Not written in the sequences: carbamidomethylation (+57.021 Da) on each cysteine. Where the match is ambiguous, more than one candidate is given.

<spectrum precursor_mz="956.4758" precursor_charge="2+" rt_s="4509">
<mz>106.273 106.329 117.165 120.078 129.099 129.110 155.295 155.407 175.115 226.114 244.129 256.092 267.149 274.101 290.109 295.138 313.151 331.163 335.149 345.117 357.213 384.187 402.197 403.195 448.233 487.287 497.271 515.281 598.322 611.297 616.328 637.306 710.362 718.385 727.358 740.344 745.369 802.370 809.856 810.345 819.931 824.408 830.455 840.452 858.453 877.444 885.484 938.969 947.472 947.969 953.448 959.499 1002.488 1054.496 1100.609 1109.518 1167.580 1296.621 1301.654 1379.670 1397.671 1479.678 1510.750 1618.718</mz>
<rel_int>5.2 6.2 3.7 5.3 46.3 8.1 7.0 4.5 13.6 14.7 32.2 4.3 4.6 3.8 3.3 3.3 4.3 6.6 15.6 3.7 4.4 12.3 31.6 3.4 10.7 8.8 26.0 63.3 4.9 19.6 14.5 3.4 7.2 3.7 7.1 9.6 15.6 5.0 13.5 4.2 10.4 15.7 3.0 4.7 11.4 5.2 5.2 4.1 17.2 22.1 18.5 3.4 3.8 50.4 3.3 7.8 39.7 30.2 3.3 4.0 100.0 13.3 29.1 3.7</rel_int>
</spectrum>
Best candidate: ASDKITELTENVYICR, 99%
Mods: only the fixed ones | Formula: C81H134N22O29S | Source protein: Proteasome subunit beta (AXG93_1772s1000, A0A176WGP5) | Taxon: Marchantia polymorpha
Fragment ions: 244.129 (int(DK)); 256.092 (b3-H2O); 274.101 (b3); 313.151 (int(SDK-H2O)); 331.163 (int(SDK)); 335.149 (y2); 357.213 (int(DKI)); 384.187 (b4-H2O); 402.197 (b4); 448.233 (y3); 487.287 (a5); 497.271 (b5-H2O); 515.281 (b5); 598.322 (b6-H2O); 611.297 (y4); 616.328 (b6); 710.362 (y5); 727.358 (b7-H2O); 745.369 (b7); 819.931 (y13^2+); 824.408 (y6); 830.455 (a8); 840.452 (b8-H2O); 858.453 (b8); 877.444 (y14^2+); 947.472 (prec-H2O^2+); 947.969 (prec-NH3^2+); 953.448 (y7); 959.499 (b9); 1054.496 (y8); 1167.580 (y9); 1296.621 (y10); 1301.654 (b12); 1379.670 (y11-H2O); 1397.671 (y11); 1510.750 (y12)

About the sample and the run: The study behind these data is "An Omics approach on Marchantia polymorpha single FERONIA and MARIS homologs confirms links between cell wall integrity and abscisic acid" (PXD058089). Sample species: Marchantia polymorpha. Enzymatic digestion was performed using trypsin. The measurements used Q Exactive Plus as the mass spectrometer and HCD for fragmentation.